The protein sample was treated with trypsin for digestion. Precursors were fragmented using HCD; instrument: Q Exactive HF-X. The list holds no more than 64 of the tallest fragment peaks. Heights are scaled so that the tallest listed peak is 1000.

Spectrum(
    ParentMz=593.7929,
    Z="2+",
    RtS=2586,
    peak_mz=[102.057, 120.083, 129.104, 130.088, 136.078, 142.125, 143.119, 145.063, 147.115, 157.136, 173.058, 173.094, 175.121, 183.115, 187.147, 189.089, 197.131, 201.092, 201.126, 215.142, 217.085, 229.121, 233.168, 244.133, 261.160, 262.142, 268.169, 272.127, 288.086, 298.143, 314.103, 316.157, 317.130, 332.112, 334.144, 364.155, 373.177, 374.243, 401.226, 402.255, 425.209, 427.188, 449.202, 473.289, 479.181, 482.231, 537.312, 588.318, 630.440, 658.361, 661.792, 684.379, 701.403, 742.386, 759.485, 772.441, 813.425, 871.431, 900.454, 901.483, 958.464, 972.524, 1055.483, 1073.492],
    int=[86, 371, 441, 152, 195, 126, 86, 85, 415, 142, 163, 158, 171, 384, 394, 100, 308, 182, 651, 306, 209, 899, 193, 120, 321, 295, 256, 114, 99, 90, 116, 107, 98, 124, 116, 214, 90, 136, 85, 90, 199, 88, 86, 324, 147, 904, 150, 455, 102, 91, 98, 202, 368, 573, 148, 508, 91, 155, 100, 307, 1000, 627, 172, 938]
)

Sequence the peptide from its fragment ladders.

The precursor is at m/z 593.7929, its charge is 2+, and its neutral mass is 1185.571 Da.

y ladder (C-terminus first), start = water + proton (19.018):
y1 147.115: +128.097 = K
y2 262.142: +115.027 = D
y3 425.209: +163.067 = Y
y4 482.231: +57.022 = G
y6 742.386: +260.155 = a gap that could be F + L/I
y7 871.431: +129.045 = E
y8 958.464: +87.033 = S
y9 1073.492: +115.028 = D
Whole peptide (MH+) minus the last y ion: 113.09 = L/I

The b series is read from the N-terminus and starts from a proton (1.007):
b2 229.121: +228.114 = a gap that could be D + L/I, or E + V
b3 316.157: +87.036 = S

Sequence with mass gaps: LDSE[260.155 Da]GYDK. Leu and Ile weigh the same, so both are written L.

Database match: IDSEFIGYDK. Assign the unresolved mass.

The gap of 260.155 is FI, calculated 260.152.
Peptide mass: 1185.555 Da (calculated).

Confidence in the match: firm, 99%
Explained peaks: 102.057 E immonium | 120.083 F immonium | 129.104 y1-18 | 130.088 y1-17 | 136.078 Y immonium | 147.115 y1 | 189.089 internal SE-28 | 201.126 a2 | 217.085 internal SE | 229.121 b2 | 244.133 y2-18 | 262.142 y2 | 298.143 b3-18 | 314.103 internal DSE-18 | 316.157 b3 | 332.112 internal DSE | 364.155 internal SEF | 425.209 y3 | 427.188 b4-18 | 479.181 internal DSEF | 482.231 y4 | 742.386 y6 | 871.431 y7 | 958.464 y8 | 1055.483 y9-18 | 1073.492 y9
Further peaks fit a co-eluting peptide: LTAEAIDAGGIR [z=2] - 175.121 y1 | 215.142 b2 | 473.289 y5 | 588.318 y6 | 701.403 y7 | 772.441 y8 | 901.483 y9 | 972.524 y10